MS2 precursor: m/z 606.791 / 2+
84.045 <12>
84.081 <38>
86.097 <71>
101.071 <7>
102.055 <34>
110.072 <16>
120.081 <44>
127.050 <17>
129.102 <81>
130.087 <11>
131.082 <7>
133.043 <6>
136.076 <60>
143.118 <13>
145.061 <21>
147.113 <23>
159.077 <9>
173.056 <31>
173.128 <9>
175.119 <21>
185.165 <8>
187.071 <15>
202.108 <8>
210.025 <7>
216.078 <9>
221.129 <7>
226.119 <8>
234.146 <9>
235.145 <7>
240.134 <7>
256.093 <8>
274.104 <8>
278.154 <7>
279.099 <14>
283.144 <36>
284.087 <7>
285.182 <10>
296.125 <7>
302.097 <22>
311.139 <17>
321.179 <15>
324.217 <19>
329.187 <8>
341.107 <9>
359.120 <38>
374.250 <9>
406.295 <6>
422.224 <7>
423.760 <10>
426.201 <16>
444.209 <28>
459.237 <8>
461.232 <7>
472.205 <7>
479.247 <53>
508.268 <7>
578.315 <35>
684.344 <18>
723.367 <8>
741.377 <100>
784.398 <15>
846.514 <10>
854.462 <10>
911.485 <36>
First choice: N[Deamidated]GEGIYVGTSSK, high
Mods: deamidation on N1
Share of listed intensity explained: 66%
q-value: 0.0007
Precursor neutral mass: 1211.567 Da
Order not fixed by the main ion series: N1-G2
Assigned peaks: immonium E-H2O = 84.045; immonium K-NH3 = 84.081; immonium L/I = 86.097; immonium E = 102.055; y1-H2O = 129.102; y1-NH3 = 130.087; internal GT-CO = 131.082; immonium Y = 136.076; a2 = 145.061; y1 = 147.113; internal GT = 159.077; b2 = 173.056; internal GE = 187.071; y2 = 234.146; a3 = 274.104; b3-H2O = 284.087; b3 = 302.097; y3 = 321.179; b4-H2O = 341.107; b4 = 359.120; y4 = 422.224; a5 = 444.209; y5-H2O = 461.232; b5 = 472.205; y5 = 479.247; y6 = 578.315; y7-H2O = 723.367; y7 = 741.377; y8 = 854.462; y9 = 911.485

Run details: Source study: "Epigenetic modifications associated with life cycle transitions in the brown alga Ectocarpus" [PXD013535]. The origin of the sample is Ectocarpus siliculosus. Proteins were digested with trypsin. Instrument used: Q Exactive HF-X. Fragmentation used: HCD.